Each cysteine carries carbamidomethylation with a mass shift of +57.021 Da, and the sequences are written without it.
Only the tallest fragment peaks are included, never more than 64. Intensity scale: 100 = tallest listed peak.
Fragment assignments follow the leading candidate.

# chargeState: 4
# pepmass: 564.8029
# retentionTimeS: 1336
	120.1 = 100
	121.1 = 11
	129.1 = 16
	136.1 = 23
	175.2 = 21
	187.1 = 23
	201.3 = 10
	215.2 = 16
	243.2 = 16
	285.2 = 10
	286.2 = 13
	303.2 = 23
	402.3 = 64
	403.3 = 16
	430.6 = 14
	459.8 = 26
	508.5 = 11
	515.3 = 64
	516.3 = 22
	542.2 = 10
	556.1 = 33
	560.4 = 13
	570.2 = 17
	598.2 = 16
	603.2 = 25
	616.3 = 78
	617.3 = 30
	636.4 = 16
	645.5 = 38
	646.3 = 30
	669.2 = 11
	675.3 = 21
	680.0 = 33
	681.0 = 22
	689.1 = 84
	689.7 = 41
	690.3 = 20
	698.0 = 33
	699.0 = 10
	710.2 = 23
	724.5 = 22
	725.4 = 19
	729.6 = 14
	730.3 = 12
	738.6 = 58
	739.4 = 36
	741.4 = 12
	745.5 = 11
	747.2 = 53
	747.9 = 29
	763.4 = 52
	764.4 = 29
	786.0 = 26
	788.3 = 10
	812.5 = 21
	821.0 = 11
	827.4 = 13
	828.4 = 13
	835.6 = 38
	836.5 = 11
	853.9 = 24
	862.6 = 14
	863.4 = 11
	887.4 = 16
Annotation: y1 +R (175.2); y2 +Q (303.2); y3 +V (402.3); y4 +L (515.3); y5 +T (616.3); y6 +F (763.4); y7 +V (862.6); y14^2 (786.0); y15^2 +V (835.6); b13^2 (698.0); b14^2 +V (747.2); b15^2 +F (821.0); y2-NH3 (286.2); y6-H2O (745.5); b5-NH3 (570.2); b12-H2O^2 (645.5); b14-H2O^2 (738.6); imm(F) (120.1); imm(Y) (136.1); y3 13C (403.3); y4 13C (516.3); y5 13C (617.3); y6 13C (764.4)
Assignment: QSYAHVVRPPGDSVFTLVQR
ID confidence: near certain, 99%
Alternative assignments: none
Modifications: none | Chemical formula: C101H158N30O29 | Calculated monoisotopic mass: 2255.1811 Da | Explained intensity: 50% | Bond coverage: 9 of 19 | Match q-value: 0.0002 | From protein: Ubiquitin carboxyl-terminal hydrolase 39 (Usp39, Q9VWP1) | Taxon: Drosophila melanogaster | Neutral mass: 2255.182 Da | Order taken from the database: Q1-H5, V7-S13

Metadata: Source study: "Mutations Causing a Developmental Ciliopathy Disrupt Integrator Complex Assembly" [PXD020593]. Species listed for the study: Drosophila melanogaster and Homo sapiens. Recorded for this sample: strain: S2. The peptides come from proteins digested with trypsin. The experiment used Orbitrap Fusion as its mass spectrometer. MS2 resolution: low (0.5 m/z tolerance).